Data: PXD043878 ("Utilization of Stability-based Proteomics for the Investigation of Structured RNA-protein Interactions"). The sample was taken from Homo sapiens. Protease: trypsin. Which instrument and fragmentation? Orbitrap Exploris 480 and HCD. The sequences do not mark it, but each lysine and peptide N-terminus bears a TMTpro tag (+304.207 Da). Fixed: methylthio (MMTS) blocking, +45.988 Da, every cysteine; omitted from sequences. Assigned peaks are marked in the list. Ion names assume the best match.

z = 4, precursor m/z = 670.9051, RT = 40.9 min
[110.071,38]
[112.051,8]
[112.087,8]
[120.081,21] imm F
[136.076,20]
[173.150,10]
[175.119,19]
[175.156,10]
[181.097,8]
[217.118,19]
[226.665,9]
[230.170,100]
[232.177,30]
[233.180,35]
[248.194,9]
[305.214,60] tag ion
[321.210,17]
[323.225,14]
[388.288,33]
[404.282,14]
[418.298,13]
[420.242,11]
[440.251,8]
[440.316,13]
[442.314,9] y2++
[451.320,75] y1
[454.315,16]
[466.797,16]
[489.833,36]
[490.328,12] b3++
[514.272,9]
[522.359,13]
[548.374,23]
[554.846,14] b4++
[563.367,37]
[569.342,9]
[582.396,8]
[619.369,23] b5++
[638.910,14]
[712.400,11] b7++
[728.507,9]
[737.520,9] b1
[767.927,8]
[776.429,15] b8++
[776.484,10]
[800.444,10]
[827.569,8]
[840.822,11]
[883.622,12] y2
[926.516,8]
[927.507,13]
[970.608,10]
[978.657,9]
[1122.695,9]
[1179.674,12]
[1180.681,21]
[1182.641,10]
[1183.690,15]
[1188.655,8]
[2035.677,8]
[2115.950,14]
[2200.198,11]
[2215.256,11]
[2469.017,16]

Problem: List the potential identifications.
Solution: KLEEEGEQFVKK, 0.99

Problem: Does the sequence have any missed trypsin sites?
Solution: Cleavage did not occur after K1 and K11; the total is 2.

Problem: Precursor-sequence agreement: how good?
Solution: That is an error of -1.5 ppm, since the calculated m/z is 670.9061.

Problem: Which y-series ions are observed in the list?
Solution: y1 and y2.